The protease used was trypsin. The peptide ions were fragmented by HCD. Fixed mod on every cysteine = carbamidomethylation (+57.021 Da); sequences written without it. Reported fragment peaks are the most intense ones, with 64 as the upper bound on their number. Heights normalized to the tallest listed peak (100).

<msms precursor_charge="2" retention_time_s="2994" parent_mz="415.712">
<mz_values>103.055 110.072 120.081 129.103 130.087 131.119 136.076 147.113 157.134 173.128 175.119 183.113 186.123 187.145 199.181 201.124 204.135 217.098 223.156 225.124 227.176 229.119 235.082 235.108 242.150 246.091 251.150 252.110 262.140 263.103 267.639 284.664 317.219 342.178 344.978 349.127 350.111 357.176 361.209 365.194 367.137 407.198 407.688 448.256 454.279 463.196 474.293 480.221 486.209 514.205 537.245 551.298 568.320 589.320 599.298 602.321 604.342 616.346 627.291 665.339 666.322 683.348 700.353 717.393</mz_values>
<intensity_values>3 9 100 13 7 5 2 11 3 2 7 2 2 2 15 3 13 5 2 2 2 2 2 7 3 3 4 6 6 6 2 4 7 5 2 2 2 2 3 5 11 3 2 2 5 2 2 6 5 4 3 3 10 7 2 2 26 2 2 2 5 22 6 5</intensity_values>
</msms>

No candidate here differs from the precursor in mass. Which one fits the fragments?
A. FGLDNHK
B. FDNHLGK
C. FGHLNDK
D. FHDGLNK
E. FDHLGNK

Answer: B
A count of matched b and y ions gives 3 for A, 11 for B, 4 for C, 3 for D and 6 for E.

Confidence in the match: confident, 99%
Peak labels:
Imm-H	110.07
Imm-F	120.08
y1-H2O	129.10
y1-NH3	130.09
y1	147.11
y2-H2O	186.12
y2	204.14
int. HL-CO	223.16
a2	235.11
int. HL	251.15
int. NH	252.11
b2	263.10
y5^2+	284.66
y3	317.22
y6^2+	342.18
int. NHL	365.19
int. DNH	367.14
precursor-NH3^2+	407.20
y4	454.28
int. DNHL	480.22
a4	486.21
b4	514.21
y5-NH3	551.30
y5	568.32
a5	599.30
b5	627.29
y6-H2O	665.34
y6-NH3	666.32
y6	683.35